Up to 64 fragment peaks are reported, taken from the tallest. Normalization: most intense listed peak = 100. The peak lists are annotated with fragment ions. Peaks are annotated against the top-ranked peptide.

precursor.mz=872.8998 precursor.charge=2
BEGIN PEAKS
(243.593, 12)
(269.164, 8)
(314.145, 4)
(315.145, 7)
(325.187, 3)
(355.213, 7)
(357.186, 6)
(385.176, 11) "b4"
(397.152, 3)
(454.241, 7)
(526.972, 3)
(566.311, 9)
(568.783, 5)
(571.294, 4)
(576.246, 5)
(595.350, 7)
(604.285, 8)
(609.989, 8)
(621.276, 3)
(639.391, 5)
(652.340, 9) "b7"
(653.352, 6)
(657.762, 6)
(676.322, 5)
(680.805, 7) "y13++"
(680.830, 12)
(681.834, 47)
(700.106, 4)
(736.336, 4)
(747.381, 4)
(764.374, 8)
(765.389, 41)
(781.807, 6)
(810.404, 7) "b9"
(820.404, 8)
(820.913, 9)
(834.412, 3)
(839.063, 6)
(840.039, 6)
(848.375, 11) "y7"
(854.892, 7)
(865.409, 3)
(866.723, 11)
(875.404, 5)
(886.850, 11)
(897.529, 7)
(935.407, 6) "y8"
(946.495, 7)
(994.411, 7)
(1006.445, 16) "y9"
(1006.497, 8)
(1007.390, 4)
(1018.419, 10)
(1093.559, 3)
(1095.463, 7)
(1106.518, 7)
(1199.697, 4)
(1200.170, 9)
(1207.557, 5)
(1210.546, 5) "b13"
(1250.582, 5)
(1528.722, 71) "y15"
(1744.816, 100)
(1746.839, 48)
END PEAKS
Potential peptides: {"SEPAPGISASPSEDNMR": 0.45}

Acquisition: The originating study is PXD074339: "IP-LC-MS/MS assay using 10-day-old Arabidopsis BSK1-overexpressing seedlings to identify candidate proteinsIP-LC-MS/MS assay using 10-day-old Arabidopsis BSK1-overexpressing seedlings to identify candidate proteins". The sample comes from Arabidopsis thaliana. Recorded for this sample: material: seedlings; time: 10 days; extract: anti-GFP immunoprecipitation. The peptides result from digestion with trypsin. Measured on timsTOF Pro (CID).